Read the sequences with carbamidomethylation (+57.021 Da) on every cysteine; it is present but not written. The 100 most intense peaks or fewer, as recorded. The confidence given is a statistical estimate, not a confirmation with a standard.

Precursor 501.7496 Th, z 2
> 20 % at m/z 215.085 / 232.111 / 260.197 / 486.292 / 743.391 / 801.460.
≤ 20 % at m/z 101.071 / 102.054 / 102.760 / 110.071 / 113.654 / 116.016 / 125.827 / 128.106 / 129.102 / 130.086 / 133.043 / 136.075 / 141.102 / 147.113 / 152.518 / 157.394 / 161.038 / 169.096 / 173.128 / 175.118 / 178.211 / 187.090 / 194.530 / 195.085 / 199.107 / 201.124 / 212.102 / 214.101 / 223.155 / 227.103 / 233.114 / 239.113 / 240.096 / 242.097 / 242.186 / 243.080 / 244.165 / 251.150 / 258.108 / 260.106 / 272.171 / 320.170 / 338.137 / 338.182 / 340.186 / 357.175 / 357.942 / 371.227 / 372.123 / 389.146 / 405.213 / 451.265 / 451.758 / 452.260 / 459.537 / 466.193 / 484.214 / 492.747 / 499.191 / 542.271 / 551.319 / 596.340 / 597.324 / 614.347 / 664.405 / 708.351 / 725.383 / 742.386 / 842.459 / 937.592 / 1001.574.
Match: CVEQPELK (confidence 0.99)
Modifications: only the fixed ones
Elemental formula: C42H71N11O15S
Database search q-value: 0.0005
Assigned peaks: 101.071 immonium Q, 102.054 immonium E, 129.102 y1-H2O, 130.086 y1-NH3, 133.043 a1, 147.113 y1, 199.107 PE-CO internal, 227.103 PE internal, 232.111 a2, 233.114 a2 isotope, 240.096 EQ-H2O internal, 242.097 b2-H2O, 242.186 y2-H2O, 258.108 EQ internal, 260.106 b2, 260.197 y2, 340.186 PEL internal, 357.175 VEQ internal, 371.227 y3-H2O, 389.146 b3, 486.292 y4, 492.747 prec-H2O++, 499.191 b4-H2O, 596.340 y5-H2O, 597.324 y5-NH3, 614.347 y5, 725.383 y6-H2O, 743.391 y6, 842.459 y7
Further peaks fit a co-eluting peptide: VTHLYQLK (2+), giving 201.124 b2, 338.182 b3, 451.265 b4, 551.319 y4, 664.405 y5, 742.386 b6, 801.460 y6

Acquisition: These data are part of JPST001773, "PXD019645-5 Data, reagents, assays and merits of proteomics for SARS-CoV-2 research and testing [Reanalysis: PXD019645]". Proteins were proteolysed with trypsin. Measured on Orbitrap Fusion Lumos.